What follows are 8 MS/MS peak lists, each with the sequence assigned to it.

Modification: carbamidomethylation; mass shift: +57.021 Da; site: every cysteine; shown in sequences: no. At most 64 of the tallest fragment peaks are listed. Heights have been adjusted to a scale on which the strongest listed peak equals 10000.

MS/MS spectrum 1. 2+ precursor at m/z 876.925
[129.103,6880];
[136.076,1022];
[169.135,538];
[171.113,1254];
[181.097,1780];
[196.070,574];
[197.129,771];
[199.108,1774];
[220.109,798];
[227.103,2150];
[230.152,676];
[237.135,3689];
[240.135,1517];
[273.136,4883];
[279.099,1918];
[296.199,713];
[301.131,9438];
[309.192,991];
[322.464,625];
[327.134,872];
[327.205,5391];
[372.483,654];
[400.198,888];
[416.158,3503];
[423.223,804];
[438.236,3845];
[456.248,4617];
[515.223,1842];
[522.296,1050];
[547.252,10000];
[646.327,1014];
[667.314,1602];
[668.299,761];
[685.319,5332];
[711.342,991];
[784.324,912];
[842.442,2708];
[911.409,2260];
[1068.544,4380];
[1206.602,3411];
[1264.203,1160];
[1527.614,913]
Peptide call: GGDPTKEPEPVVHYDI
Match confidence: fairly high
Other candidates: n/a
Intensity explained: 53%; Species: Mus musculus
Peak identities:
136.076 → Imm-Y
296.199 → internal PVV
309.192 → internal PTK-H2O
327.134 → b4
327.205 → internal PTK
400.198 → internal VHY
416.158 → internal HYD
423.223 → internal PEPV
456.248 → internal PTKE
515.223 → internal VHYD
522.296 → internal PEPVV
547.252 → y4
646.327 → y5
667.314 → b7-H2O
668.299 → b7-NH3
685.319 → b7
842.442 → y7
911.409 → b9
1068.544 → y9
1206.602 → b12

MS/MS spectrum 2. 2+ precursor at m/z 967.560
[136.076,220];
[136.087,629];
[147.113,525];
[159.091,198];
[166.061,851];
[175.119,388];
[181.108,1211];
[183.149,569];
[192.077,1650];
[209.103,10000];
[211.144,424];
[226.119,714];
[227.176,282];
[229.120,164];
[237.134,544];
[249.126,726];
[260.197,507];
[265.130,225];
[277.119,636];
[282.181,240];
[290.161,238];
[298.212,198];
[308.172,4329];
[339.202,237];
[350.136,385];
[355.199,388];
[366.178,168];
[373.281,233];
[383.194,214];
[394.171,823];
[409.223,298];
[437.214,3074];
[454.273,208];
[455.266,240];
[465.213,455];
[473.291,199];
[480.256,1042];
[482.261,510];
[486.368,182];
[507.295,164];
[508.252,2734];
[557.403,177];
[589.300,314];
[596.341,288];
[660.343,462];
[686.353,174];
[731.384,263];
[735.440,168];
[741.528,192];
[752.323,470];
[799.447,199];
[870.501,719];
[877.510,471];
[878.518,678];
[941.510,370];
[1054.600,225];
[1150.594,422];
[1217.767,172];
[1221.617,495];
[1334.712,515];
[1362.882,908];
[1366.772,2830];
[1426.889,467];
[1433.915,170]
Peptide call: AHVEAPIAGSM(+15.99)ILAAILLK
Match confidence: high
Other candidates: n/a
Intensity explained: 59%
Peak identities:
147.113 → y1
181.108 → a2
183.149 → internal PI-CO
209.103 → b2
211.144 → internal PI
227.176 → internal IL
229.120 → internal VE
237.134 → internal HV
260.197 → y2
282.181 → internal API
290.161 → b3-H2O
298.212 → internal ILA
308.172 → b3
339.202 → internal PIAG
366.178 → internal HVE
373.281 → y3
437.214 → b4
480.256 → a5
486.368 → y4
508.252 → b5
557.403 → y5
741.528 → y7
1362.882 → y14-CH4SO
1433.915 → y15-CH4SO

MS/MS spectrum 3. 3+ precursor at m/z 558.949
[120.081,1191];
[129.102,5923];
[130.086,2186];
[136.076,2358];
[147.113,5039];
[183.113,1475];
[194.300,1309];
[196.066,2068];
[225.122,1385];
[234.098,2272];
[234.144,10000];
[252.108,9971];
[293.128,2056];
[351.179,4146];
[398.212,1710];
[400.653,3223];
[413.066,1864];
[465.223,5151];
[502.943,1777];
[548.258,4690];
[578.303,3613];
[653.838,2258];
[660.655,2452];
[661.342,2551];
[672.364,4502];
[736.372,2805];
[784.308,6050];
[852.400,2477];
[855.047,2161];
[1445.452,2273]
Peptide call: GGHVNLTM(+15.99)LGAM(+15.99)QVSK
Match confidence: fairly high
Other candidates: n/a
Intensity explained: 58%; Species: Mus musculus
Peak identities:
129.102 → y1-H2O
130.086 → y1-NH3
147.113 → y1
234.098 → b3-H2O
234.144 → y2
252.108 → b3
351.179 → b4
465.223 → b5
578.303 → b6
661.342 → b7-H2O
672.364 → y7-CH4SO
736.372 → y7

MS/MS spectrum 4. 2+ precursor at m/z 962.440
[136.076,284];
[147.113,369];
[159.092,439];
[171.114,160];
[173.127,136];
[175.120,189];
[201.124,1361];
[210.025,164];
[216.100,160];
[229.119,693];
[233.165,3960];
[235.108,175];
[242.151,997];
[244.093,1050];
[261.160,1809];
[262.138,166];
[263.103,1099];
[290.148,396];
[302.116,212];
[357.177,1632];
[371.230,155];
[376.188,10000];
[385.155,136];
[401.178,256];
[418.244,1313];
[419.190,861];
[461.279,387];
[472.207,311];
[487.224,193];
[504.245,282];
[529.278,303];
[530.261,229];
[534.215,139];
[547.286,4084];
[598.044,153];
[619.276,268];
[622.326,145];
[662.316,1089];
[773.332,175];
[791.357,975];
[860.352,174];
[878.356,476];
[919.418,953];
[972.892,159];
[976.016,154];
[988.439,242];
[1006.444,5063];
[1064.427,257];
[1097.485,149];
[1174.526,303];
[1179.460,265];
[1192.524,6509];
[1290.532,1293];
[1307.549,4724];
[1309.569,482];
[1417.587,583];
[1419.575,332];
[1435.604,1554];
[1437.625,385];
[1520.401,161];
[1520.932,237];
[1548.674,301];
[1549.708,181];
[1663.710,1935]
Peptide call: IFDLQDWSQEDERDK
Match confidence: high
Other candidates: n/a
Intensity explained: 89%; Species: Mus musculus
Peak identities:
147.113 → y1
159.092 → Imm-W
201.124 → internal DL-CO
216.100 → internal SQ
229.119 → internal DL
233.165 → a2
235.108 → internal FD-CO
242.151 → internal LQ
244.093 → internal QD
261.160 → b2
262.138 → y2
263.103 → internal FD
302.116 → internal DW
357.177 → internal DLQ
376.188 → b3
401.178 → internal DER
418.244 → y3
472.207 → internal DLQD
504.245 → internal FDLQ
529.278 → y4-H2O
530.261 → y4-NH3
547.286 → y4
662.316 → y5
773.332 → y6-H2O
791.357 → y6
919.418 → y7
988.439 → b8-NH3
1006.444 → y8
1174.526 → y9-H2O
1192.524 → y9
1290.532 → y10-NH3
1307.549 → y10
1417.587 → y11-H2O
1435.604 → y11
1548.674 → y12
1663.710 → y13

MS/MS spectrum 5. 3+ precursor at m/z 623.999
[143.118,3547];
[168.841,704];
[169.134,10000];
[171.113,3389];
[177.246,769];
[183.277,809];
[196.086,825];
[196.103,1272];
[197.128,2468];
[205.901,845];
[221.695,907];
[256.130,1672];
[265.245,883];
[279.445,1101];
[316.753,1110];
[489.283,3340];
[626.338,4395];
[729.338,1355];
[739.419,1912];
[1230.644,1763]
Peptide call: VASSVPVENFTIHGGLSR
Match confidence: fairly high
Other candidates: n/a
Intensity explained: 72%; Species: Mus musculus
Peak identities:
143.118 → a2
169.134 → internal VP-CO
171.113 → b2
197.128 → internal VP
489.283 → y5
626.338 → y6
739.419 → y7
1230.644 → y11

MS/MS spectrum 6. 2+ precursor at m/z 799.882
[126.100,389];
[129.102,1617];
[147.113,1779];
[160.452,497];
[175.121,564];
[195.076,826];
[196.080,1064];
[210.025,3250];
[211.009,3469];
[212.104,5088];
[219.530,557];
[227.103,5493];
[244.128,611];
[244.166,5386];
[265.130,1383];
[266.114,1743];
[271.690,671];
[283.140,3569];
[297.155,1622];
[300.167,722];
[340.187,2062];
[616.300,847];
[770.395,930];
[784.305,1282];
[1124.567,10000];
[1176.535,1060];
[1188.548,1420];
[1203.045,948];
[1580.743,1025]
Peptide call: NPAQPASVPGGM(+15.99)DVSR
Match confidence: fairly high
Other candidates: n/a
Intensity explained: 45%; Species: Mus musculus
Peak identities:
175.121 → y1
195.076 → b2-NH3
212.104 → b2
265.130 → b3-H2O
266.114 → b3-NH3
283.140 → b3
297.155 → internal PAQ
616.300 → y6-CH4SO
1124.567 → y12-CH4SO
1188.548 → y12

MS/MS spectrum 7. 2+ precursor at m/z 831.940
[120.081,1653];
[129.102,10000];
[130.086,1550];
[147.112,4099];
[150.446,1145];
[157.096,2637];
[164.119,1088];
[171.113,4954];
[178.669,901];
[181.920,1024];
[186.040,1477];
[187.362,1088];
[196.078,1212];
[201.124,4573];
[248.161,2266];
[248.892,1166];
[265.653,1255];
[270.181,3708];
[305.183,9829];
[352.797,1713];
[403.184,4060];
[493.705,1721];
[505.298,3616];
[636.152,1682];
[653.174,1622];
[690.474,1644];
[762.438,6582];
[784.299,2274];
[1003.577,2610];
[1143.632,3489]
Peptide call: LGVADGM(+15.99)LQTGVTVGTK
Match confidence: high
Other candidates: n/a
Intensity explained: 69%; Species: Mus musculus
Peak identities:
129.102 → y1-H2O
130.086 → y1-NH3
147.112 → y1
157.096 → internal GV
171.113 → b2
201.124 → internal VT
248.161 → y2
270.181 → b3
305.183 → y3
505.298 → y5
762.438 → y8
1003.577 → y10
1143.632 → y12-CH4SO

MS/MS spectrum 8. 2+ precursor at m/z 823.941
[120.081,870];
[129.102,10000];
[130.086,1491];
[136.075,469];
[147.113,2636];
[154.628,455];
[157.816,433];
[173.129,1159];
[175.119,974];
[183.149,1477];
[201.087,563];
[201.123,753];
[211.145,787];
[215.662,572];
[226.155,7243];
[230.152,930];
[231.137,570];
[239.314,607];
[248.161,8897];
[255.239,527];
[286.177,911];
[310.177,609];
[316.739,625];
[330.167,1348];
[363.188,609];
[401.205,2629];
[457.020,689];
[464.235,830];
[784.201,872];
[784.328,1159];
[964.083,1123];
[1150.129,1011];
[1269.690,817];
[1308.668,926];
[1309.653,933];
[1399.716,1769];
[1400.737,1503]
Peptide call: IPKPSRDELFTDTK
Match confidence: fairly high
Other candidates: n/a
Intensity explained: 52%; Species: Mus musculus
Peak identities:
120.081 → Imm-F
129.102 → y1-H2O
130.086 → y1-NH3
147.113 → y1
183.149 → a2
211.145 → b2
230.152 → y2-H2O
231.137 → y2-NH3
248.161 → y2
363.188 → y3
464.235 → y4
1399.716 → b12

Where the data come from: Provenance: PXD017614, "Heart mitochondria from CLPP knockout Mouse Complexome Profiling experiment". The biological material was derived from Mus musculus. Proteins were subjected to digestion with trypsin. The peptides were measured on Q Exactive. Multiply charged fragments may be listed at their singly charged m/z, since the data were charge-deconvoluted.